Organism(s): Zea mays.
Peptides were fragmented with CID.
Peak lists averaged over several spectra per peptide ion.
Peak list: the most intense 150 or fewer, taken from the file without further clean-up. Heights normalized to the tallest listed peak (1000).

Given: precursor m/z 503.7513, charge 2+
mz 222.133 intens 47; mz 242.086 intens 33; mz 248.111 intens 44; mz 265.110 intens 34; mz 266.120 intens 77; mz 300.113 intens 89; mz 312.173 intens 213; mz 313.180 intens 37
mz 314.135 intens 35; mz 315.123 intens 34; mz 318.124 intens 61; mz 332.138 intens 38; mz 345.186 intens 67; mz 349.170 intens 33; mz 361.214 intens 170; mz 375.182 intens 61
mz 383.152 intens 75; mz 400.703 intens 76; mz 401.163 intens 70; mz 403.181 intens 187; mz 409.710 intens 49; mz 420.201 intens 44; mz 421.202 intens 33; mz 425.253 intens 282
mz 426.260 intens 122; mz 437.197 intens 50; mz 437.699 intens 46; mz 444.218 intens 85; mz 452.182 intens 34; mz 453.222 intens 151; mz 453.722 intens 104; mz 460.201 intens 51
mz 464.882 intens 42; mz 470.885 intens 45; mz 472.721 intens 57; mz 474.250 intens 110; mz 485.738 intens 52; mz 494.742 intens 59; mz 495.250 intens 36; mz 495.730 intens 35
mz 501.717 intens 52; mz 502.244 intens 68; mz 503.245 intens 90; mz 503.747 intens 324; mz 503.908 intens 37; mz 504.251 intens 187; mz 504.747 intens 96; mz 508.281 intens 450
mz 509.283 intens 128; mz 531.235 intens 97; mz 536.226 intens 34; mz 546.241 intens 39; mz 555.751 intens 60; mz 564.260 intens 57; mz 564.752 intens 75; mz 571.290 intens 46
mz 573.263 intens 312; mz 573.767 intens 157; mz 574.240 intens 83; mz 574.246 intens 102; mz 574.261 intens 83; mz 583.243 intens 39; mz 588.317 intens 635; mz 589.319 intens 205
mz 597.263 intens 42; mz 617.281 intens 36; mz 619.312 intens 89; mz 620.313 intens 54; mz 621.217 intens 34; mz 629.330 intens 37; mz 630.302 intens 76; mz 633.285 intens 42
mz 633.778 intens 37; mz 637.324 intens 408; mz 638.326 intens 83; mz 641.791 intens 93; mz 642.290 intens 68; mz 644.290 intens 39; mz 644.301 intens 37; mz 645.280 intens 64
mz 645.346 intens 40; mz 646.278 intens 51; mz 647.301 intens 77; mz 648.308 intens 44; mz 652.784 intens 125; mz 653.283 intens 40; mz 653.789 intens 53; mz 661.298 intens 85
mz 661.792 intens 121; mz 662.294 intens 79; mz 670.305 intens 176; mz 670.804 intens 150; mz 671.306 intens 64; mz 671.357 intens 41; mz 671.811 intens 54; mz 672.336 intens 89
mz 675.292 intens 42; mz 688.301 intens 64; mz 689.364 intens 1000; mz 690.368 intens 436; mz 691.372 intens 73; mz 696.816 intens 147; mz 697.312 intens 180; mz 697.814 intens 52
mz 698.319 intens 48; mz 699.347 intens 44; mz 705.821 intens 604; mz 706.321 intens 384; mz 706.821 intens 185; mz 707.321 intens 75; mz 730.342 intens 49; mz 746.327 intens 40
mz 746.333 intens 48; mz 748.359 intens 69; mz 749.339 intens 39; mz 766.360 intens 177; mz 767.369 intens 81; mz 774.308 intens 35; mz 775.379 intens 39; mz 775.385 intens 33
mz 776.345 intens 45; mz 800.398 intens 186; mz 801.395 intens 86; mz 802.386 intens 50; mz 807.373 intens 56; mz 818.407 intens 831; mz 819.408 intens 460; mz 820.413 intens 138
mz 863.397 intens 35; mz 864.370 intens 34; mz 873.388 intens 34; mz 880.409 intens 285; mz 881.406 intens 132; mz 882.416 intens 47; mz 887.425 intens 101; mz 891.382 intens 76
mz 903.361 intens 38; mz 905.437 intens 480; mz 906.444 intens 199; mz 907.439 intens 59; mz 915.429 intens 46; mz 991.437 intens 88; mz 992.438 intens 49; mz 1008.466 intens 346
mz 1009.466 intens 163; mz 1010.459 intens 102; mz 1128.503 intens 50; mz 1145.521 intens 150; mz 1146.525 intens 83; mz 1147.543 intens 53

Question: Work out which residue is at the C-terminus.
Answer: R, arginine.

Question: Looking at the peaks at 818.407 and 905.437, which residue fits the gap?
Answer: Gap: 87.030 | Match: serine (S) | Residue mass: 87.032

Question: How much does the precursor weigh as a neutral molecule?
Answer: 1005.488 Da, calculated as (m/z − 1.00728) × 2.

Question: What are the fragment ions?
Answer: 312.17 [y2]; 425.25 [y3]; 588.32 [y4]; 689.36 [y5]; 345.19 [y5(2+)]; 818.41 [y6]; 409.71 [y6(2+)]; 905.44 [y7]; 453.22 [y7(2+)]; 318.12 [b3]; 571.29 [y4-NH3]; 671.36 [y5-H2O]; 672.34 [y5-NH3]; 800.40 [y6-H2O]; 400.70 [y6-H2O(2+)]; 887.43 [y7-H2O]; 444.22 [y7-H2O(2+)]; 300.11 [b3-H2O]; 401.16 [b4-H2O]; 494.74 [prec-H2O(2+)]; 503.75 [prec(2+)]; 313.18 [y2 13C]; 426.26 [y3 13C]; 453.72 [y7(2+) 13C]; 495.25 [prec-H2O(2+) 13C]; 504.25 [prec(2+) 13C]; 504.75 [prec(2+) 13C2]; 589.32 [y4 13C]; 690.37 [y5 13C]; 691.37 [y5 13C2]; 801.40 [y6-H2O 13C]; 802.39 [y6-H2O 13C2]; 819.41 [y6 13C]; 820.41 [y6 13C2]; 906.44 [y7 13C]; 907.44 [y7 13C2]

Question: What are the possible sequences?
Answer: TSETYLHR (prob. 99%)